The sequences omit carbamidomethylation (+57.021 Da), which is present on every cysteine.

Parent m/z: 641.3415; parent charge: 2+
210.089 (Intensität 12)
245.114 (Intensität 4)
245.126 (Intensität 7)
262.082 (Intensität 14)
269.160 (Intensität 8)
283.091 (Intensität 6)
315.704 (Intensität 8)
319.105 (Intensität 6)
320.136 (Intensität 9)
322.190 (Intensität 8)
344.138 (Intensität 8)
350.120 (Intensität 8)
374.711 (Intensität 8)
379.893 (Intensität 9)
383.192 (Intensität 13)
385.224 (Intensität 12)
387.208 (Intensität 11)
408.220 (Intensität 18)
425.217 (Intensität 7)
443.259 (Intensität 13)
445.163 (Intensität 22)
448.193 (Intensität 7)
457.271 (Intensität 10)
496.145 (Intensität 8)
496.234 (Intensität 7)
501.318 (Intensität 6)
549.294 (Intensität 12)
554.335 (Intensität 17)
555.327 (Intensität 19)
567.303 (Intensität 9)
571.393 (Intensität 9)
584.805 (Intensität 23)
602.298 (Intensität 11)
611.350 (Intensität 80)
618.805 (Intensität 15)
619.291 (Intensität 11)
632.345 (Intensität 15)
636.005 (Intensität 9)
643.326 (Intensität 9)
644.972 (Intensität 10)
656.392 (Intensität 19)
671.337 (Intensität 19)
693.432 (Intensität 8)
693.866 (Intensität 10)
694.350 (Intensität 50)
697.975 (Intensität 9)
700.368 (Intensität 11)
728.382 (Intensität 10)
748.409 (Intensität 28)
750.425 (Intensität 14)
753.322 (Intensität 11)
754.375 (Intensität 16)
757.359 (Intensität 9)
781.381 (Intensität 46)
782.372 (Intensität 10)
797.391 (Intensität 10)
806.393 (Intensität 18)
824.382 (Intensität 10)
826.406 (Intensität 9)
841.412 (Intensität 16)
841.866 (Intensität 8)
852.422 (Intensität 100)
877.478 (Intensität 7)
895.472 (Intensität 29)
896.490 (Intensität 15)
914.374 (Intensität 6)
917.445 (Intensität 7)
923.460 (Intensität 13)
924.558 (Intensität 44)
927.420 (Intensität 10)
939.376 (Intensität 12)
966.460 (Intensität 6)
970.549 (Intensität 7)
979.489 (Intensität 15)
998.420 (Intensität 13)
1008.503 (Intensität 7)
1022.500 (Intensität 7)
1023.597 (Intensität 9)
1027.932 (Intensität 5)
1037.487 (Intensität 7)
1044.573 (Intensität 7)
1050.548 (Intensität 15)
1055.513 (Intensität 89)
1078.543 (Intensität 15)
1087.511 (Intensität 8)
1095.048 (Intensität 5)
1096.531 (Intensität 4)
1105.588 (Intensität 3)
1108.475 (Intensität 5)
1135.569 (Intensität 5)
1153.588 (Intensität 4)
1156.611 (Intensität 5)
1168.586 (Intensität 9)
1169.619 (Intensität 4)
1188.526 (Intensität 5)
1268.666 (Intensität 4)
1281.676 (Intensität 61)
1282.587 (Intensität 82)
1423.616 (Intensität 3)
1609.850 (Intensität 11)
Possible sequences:
1. ILCFHGPPGVGK (almost certain, 99%)
Modifications: only the fixed ones
Chemical formula: C59H92N16O14S
Precursor mass error: -1.2 ppm
Matched intensity: 31%
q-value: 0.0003
Source protein: Lon protease homolog, mitochondrial (Lonp1, Q8CGK3)
Location: 507-518
Organism: Mus musculus
Precursor neutral mass: 1280.668 Da
Order taken from the database: P8-G9
Identified fragments:
y10: 1055.513
y7: 611.350
p: 1281.676
y9: 895.472
y8: 748.409
y11++: 584.805
int CFH: 445.163
b5: 671.337
y6: 554.335
b10: 1078.543
b9: 979.489
p-H2O++: 632.345
b3: 387.208
y5: 457.271
y11: 1168.586
y6-NH3++: 269.160
y8++: 374.711
b11: 1135.569

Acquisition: The sample derives from Mus musculus. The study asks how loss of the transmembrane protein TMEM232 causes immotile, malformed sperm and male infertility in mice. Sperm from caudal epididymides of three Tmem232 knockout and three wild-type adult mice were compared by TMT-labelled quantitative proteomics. Experimental condition: material: sperm from caudal epididymis; time: 8 weeks old; multiplexed genotypes: Tmem232 knockout and wild type. The proteins underwent trypsin digestion. Source instrument: timsTOF Pro. The software merged each recognised isotope cluster into one peak at charge 1.